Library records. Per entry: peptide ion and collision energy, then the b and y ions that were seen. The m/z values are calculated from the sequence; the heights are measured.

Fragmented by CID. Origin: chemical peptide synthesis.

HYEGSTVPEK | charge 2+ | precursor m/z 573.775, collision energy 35
276.155,37 (y2)
287.166,1 (y5(2+))
301.130,503 (b2)
338.140,7 (b6(2+))
359.193,1 (y7(2+))
373.208,999 (y3)
387.674,2 (b7(2+))
430.172,55 (b3)
436.201,2 (b8(2+))
472.277,69 (y4)
487.194,20 (b4)
500.722,3 (b9(2+))
505.245,13 (y9(2+))
574.226,1 (b5)
660.356,23 (y6)
675.273,57 (b6)
717.378,289 (y7)
774.342,743 (b7)
846.420,953 (y8)
871.394,14 (b8)
1000.437,124 (b9)
1009.484,524 (y9)

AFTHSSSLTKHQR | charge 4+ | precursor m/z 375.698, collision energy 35
147.417,1 (y3(3+))
152.092,1 (y2(2+))
175.119,7 (y1)
219.113,54 (b2)
220.622,36 (y3(2+))
229.113,4 (b4(2+))
272.629,2 (b5(2+))
284.669,4 (y4(2+))
290.503,5 (y7(3+))
303.178,6 (y2)
319.514,2 (y8(3+))
335.193,12 (y5(2+))
348.525,14 (y9(3+))
354.186,8 (b10(3+))
359.661,15 (b7(2+))
391.735,11 (y6(2+))
394.211,27 (y10(3+))
399.872,2 (b11(3+))
416.203,20 (b8(2+))
427.893,999 (y11(3+))
435.251,22 (y7(2+))
440.236,15 (y3)
442.558,5 (b12(3+))
457.219,8 (b4)
466.727,2 (b9(2+))
476.916,283 (y12(3+))
478.767,11 (y8(2+))
522.283,27 (y9(2+))
530.775,2 (b10(2+))
544.251,1 (b5)
568.331,1 (y4)
590.813,8 (y10(2+))
599.304,1 (b11(2+))
631.283,1 (b6)
641.337,1 (y11(2+))
663.333,1 (b12(2+))
669.379,1 (y5)
718.315,1 (b7)
782.463,1 (y6)
831.400,1 (b8)
869.495,1 (y7)
932.447,1 (b9)

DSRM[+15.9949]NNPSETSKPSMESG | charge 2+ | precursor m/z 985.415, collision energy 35
292.114,1 (y3)
359.167,13 (b3)
423.154,15 (y4)
462.211,3 (y9(2+))
506.203,10 (b4)
510.186,5 (y5)
524.212,2 (b9(2+))
570.248,4 (y11(2+))
607.239,580 (y6)
618.251,4 (b11(2+))
620.246,31 (b5)
682.299,5 (b12(2+))
730.825,23 (b13(2+))
732.817,3 (y14(2+))
734.289,160 (b6)
735.334,119 (y7)
774.341,10 (b14(2+))
806.335,4 (y15(2+))
822.366,81 (y8)
831.341,35 (b7)
839.862,26 (b15(2+))
884.385,34 (y16(2+))
904.383,104 (b16(2+))
918.373,62 (b8)
923.414,220 (y9)
927.901,999 (y17(2+))
947.899,45 (b17(2+))
1047.416,199 (b9)
1052.456,21 (y10)
1139.489,19 (y11)
1148.464,95 (b10)
1235.496,79 (b11)
1236.541,181 (y12)
1350.584,15 (y13)
1363.591,599 (b12)
1460.643,3 (b13)
1464.627,11 (y14)
1547.675,5 (b14)
1611.662,9 (y15)

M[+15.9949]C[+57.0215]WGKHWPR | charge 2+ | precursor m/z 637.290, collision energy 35
272.172,235 (y2)
298.159,9 (y4(2+))
308.073,96 (b2)
340.138,13 (b5(2+))
362.206,31 (y5(2+))
408.668,73 (b6(2+))
458.251,436 (y3)
483.756,175 (y7(2+))
494.153,161 (b3)
550.234,119 (b8(2+))
551.174,179 (b4)
563.772,113 (y8(2+))
595.310,999 (y4)
679.269,101 (b5)
723.405,92 (y5)
780.426,258 (y6)
816.328,42 (b6)
966.506,200 (y7)
1002.407,158 (b7)
1099.460,81 (b8)
1126.536,76 (y8)

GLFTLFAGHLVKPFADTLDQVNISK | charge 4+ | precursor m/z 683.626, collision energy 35
231.140,2 (y4(2+))
234.145,79 (y2)
318.181,29 (b3)
344.703,22 (y6(2+))
347.229,46 (y3)
402.217,157 (y7(2+))
419.229,25 (b4)
428.920,9 (b12(3+))
458.759,51 (y8(2+))
461.271,267 (b13(3+))
461.272,267 (y4)
472.753,17 (b9(2+))
509.282,33 (y9(2+))
510.294,14 (b14(3+))
525.951,17 (y14(3+))
529.295,26 (b10(2+))
532.313,63 (b5)
533.973,16 (b15(3+))
560.340,341 (y5)
566.796,25 (y10(2+))
572.315,9 (b16(3+))
578.829,56 (b11(2+))
596.668,50 (y16(3+))
602.314,10 (y11(2+))
605.998,97 (b17(3+))
642.877,66 (b12(2+))
643.693,153 (b18(3+))
661.362,168 (y18(3+))
675.849,98 (y12(2+))
682.035,1 (b19(3+))
688.399,17 (y6)
691.403,18 (b13(2+))
724.721,323 (b20(3+))
734.064,162 (y20(3+))
750.419,35 (b7)
764.937,50 (b14(2+))
771.758,114 (y21(3+))
788.422,15 (y14(2+))
795.758,143 (b22(3+))
800.456,90 (b15(2+))
803.426,921 (y7)
805.441,360 (y22(3+))
807.440,24 (b8)
833.453,519 (b23(3+))
854.464,916 (y23(3+))
857.969,146 (b16(2+))
862.464,310 (b24(3+))
892.158,13 (y24(3+))
894.499,32 (y16(2+))
908.493,999 (b17(2+))
916.510,39 (y8)
944.499,43 (b9)
963.028,3 (y17(2+))
965.035,369 (b18(2+))
991.539,1 (y18(2+))
1017.557,12 (y9)
1022.549,49 (b19(2+))
1057.583,20 (b10)
1086.578,163 (b20(2+))
1100.592,3 (y20(2+))
1136.112,43 (b21(2+))
1156.651,195 (b11)
1193.134,75 (b22(2+))
1203.622,3 (y11)
1207.658,1 (y22(2+))
1249.676,2 (b23(2+))
1284.746,7 (b12)

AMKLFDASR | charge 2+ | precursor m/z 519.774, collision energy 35
175.119,78 (y1)
203.085,27 (b2)
222.636,1 (b4(2+))
224.611,10 (y4(2+))
262.151,28 (y2)
296.170,7 (b5(2+))
298.145,10 (y5(2+))
331.180,83 (b3)
333.188,358 (y3)
354.687,2 (y6(2+))
389.202,12 (b7(2+))
418.735,942 (y7(2+))
432.718,9 (b8(2+))
444.264,447 (b4)
448.215,180 (y4)
484.255,88 (y8(2+))
591.332,88 (b5)
595.283,961 (y5)
706.359,276 (b6)
708.367,999 (y6)
777.396,23 (b7)
836.462,215 (y7)
864.428,40 (b8)
967.503,3 (y8)

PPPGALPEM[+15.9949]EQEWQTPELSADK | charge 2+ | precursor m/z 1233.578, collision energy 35
349.187,7 (b4)
420.209,107 (y4)
420.224,107 (b5)
533.293,447 (y5)
533.308,447 (b6)
630.361,13 (b7)
652.312,4 (y11(2+))
662.336,38 (y6)
716.341,5 (y12(2+))
759.388,772 (y7)
759.404,772 (b8)
854.380,91 (y14(2+))
860.436,399 (y8)
906.439,58 (b9)
967.428,96 (y16(2+))
988.495,107 (y9)
1023.970,29 (y17(2+))
1035.482,102 (b10)
1059.488,40 (y18(2+))
1136.526,999 (y20(2+))
1163.540,81 (b11)
1174.574,324 (y10)
1185.052,992 (y21(2+))
1292.583,234 (b12)
1303.616,118 (y11)
1431.675,162 (y12)
1478.662,145 (b13)
1560.718,108 (y13)
1606.721,256 (b14)
1707.753,487 (y14)
1707.768,487 (b15)
1804.821,12 (b16)
1836.796,29 (y15)
1933.848,586 (y16)
1933.864,586 (b17)

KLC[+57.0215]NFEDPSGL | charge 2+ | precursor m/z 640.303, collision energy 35
189.123,32 (y2)
242.186,28 (b2)
276.155,40 (y3)
332.168,1 (b5(2+))
373.208,570 (y4)
402.217,60 (b3)
454.203,14 (b7(2+))
488.235,406 (y5)
502.729,39 (b8(2+))
516.260,66 (b4)
546.245,72 (b9(2+))
574.756,202 (b10(2+))
617.278,226 (y6)
663.328,158 (b5)
764.346,105 (y7)
792.371,527 (b6)
878.389,86 (y8)
907.398,999 (b7)
1004.451,48 (b8)
1038.420,59 (y9)
1091.483,236 (b9)
1148.504,87 (b10)
1151.504,8 (y10)

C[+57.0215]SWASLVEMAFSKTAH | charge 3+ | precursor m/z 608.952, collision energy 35
227.114,11 (y2)
248.070,68 (b2)
272.148,11 (y5(2+))
328.162,31 (y3)
345.682,27 (y6(2+))
381.201,35 (y7(2+))
434.149,83 (b3)
446.721,41 (y8(2+))
456.257,41 (y4)
505.186,49 (b4)
511.242,52 (y9(2+))
543.289,178 (y5)
560.776,102 (y10(2+))
592.218,60 (b5)
617.318,41 (y11(2+))
660.834,394 (y12(2+))
690.357,118 (y6)
696.353,645 (y13(2+))
705.302,32 (b6)
749.347,10 (b13(2+))
761.394,72 (y7)
789.393,999 (y14(2+))
799.871,39 (b14(2+))
804.371,29 (b7)
832.909,159 (y15(2+))
892.435,38 (y8)
933.413,40 (b8)
1021.477,22 (y9)
1064.454,10 (b9)
1120.546,5 (y10)
1135.491,13 (b10)
1233.630,1 (y11)
1369.592,2 (b12)

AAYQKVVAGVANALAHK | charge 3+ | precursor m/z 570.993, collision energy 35
270.169,20 (y5(2+))
284.172,65 (y2)
306.145,51 (b3)
327.190,105 (y6(2+))
331.187,22 (b6(2+))
355.209,160 (y3)
362.709,244 (y7(2+))
380.721,11 (b7(2+))
412.243,89 (y8(2+))
416.240,23 (b8(2+))
434.203,63 (b4)
440.754,212 (y9(2+))
444.751,211 (b9(2+))
468.293,286 (y4)
476.272,164 (y10(2+))
494.285,180 (b10(2+))
525.806,97 (y11(2+))
529.803,77 (b11(2+))
539.330,305 (y5)
562.298,154 (b5)
575.341,40 (y12(2+))
586.825,40 (b12(2+))
622.343,240 (b13(2+))
639.388,246 (y13(2+))
653.373,789 (y6)
661.367,248 (b6)
703.417,173 (y14(2+))
714.404,27 (b15(2+))
724.410,999 (y7)
760.435,235 (b7)
782.933,189 (b16(2+))
784.949,418 (y15(2+))
820.468,80 (y16(2+))
823.478,92 (y8)
831.472,194 (b8)
880.500,246 (y9)
888.494,551 (b9)
951.537,152 (y10)
987.562,187 (b10)
1050.605,38 (y11)
1058.599,49 (b11)
1149.674,17 (y12)
1172.642,4 (b12)
1243.679,7 (b13)
1277.769,3 (y13)
1356.763,2 (b14)
1427.801,11 (b15)

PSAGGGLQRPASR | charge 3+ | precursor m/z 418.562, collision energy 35
167.098,28 (y3(2+))
175.119,5 (y1)
185.092,78 (b2)
256.129,15 (b3)
262.151,1 (y2)
293.675,3 (y5(2+))
313.151,6 (b4)
333.188,7 (y3)
357.704,8 (y6(2+))
370.172,2 (b5)
412.722,35 (b9(2+))
414.246,1 (y7(2+))
427.194,2 (b6)
430.241,20 (y4)
442.757,19 (y8(2+))
461.249,1 (b10(2+))
471.267,63 (y9(2+))
496.767,2 (b11(2+))
499.778,298 (y10(2+))
535.297,654 (y11(2+))
540.278,11 (b7)
540.283,11 (b12(2+))
578.813,999 (y12(2+))
586.342,1 (y5)
668.336,1 (b8)
714.401,1 (y6)
824.437,1 (b9)